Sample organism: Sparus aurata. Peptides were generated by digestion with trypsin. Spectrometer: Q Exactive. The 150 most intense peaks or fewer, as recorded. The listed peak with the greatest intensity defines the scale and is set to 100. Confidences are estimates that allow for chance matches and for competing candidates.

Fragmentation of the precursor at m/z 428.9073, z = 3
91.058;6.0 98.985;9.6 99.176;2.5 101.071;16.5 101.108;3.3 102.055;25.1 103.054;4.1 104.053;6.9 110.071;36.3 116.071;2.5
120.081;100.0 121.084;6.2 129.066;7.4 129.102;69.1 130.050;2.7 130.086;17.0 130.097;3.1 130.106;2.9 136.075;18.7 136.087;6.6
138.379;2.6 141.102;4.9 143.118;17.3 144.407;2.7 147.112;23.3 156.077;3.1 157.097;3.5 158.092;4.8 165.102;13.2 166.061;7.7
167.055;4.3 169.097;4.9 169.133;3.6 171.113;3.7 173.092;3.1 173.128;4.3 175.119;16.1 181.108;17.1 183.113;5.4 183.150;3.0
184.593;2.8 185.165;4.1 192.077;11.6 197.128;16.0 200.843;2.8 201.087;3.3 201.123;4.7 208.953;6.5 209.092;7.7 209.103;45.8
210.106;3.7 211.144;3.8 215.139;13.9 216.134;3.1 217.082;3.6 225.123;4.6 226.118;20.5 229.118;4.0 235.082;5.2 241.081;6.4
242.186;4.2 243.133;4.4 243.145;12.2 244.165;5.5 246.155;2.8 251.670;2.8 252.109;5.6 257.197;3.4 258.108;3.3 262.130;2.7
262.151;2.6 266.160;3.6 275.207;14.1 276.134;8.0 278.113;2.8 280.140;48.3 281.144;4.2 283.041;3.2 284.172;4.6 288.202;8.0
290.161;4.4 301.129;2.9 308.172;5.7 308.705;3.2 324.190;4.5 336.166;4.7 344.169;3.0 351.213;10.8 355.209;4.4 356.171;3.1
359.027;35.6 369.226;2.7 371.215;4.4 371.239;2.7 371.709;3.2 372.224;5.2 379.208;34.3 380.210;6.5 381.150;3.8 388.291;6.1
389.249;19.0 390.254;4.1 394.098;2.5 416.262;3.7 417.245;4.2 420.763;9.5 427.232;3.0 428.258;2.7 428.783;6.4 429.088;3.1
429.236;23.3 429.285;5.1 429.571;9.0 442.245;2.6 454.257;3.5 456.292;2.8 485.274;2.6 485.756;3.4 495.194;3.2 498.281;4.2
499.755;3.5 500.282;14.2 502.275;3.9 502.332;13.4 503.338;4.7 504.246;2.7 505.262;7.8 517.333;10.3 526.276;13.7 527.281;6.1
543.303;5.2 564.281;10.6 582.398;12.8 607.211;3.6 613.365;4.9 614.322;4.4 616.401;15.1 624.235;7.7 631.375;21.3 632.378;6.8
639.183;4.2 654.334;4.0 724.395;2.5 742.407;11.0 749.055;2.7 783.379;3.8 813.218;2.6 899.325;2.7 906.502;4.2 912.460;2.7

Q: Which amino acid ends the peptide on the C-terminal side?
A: Lysine (K).

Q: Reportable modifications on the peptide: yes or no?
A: Negative.

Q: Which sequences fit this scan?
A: AHAVFQEINKK
How sure: confident, 99%
Alternative assignments: none found

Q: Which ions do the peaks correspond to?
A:
| m/z | ion |
|---|---|
| 120.08 | imm F |
| 129.10 | y1-H2O |
| 280.14 | b3 |
| 209.10 | b2 |
| 110.07 | imm H |
| 379.21 | b4 |
| 102.06 | imm E |
| 147.11 | y1 |
| 631.38 | y5 |
| 389.25 | y3 |
| 181.11 | a2 |
| 130.09 | y1-NH3 |
| 101.07 | imm Q |
| 275.21 | y2 |
| 526.28 | b5 |
| 502.33 | y4 |
| 742.41 | y6-NH3 |
| 351.21 | a4 |
| 632.38 | y5 13C |
| 380.21 | b4 13C |
| 121.08 | imm F 13C |
| 527.28 | b5 13C |
| 308.17 | int. HAV |
| 372.22 | y3-NH3 |
| 613.37 | y5-H2O |
| 503.34 | y4 13C |
| 371.22 | y6-H2O^2+ |
| 498.28 | a5 |
| 281.14 | b3 13C |
| 906.50 | y7 |
| 390.25 | y3 13C |
| 654.33 | b6 |
| 783.38 | b7 |
| 210.11 | b2 13C |
| 257.20 | y2-H2O |
| 101.11 | imm K |
| 371.71 | y6-NH3^2+ |
| 251.67 | y4^2+ |
| 262.13 | b3-H2O |
| 371.24 | y3-H2O |
| 504.25 | int. VFQE |
| 485.27 | int. EINK |

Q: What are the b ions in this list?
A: b2, b3, b4, b5, b6 and b7.

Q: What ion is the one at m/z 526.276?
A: Ion: b5. m/z: 526.276. Corresponds to the first 5 residues (AHAVF), charge 1+.

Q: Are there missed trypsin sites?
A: 1 skipped, after K10.